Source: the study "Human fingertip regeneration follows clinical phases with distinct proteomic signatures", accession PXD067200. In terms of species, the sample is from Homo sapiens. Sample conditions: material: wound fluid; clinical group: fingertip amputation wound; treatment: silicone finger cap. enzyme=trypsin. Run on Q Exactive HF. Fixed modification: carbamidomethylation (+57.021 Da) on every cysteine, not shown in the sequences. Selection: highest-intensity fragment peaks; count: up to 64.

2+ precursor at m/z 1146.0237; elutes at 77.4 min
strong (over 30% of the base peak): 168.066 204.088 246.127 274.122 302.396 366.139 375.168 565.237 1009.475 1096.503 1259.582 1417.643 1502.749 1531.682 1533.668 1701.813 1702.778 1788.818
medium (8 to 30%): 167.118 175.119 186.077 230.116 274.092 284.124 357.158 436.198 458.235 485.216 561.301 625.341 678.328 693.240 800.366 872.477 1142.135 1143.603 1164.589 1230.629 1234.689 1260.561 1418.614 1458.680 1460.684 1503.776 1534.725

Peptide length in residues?
20 residues.

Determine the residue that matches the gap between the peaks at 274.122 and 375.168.
Peak-to-peak difference 101.046; matches threonine (T), residue mass 101.048.

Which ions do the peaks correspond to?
{"y1+ +R": 175.119, "y3+ +TC": 436.198, "y4+ +E": 565.237, "y5+ +L": 678.328, "y8+ +PFS": 1009.475, "y9+ +S": 1096.503, "y10+ +Y": 1259.582, "y12+ +GT": 1417.643, "y13+ +N": 1531.682, "y15+ +GI": 1701.813, "y16+ +S": 1788.818, "b2+ +CL": 274.122, "b3+ +T": 375.168, "b3-H2O+": 357.158, "b4-H2O+": 485.216, "a2+": 246.127}

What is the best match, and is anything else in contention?
CLTQSGINGTYSPFSLETCR (secure, 99%)

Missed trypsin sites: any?
Zero.

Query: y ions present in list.
y1, y3, y4, y5, y8, y9, y10, y12, y13, y15 and y16.

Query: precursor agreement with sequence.
The error is -1.3 ppm relative to the theoretical m/z of 1146.0252.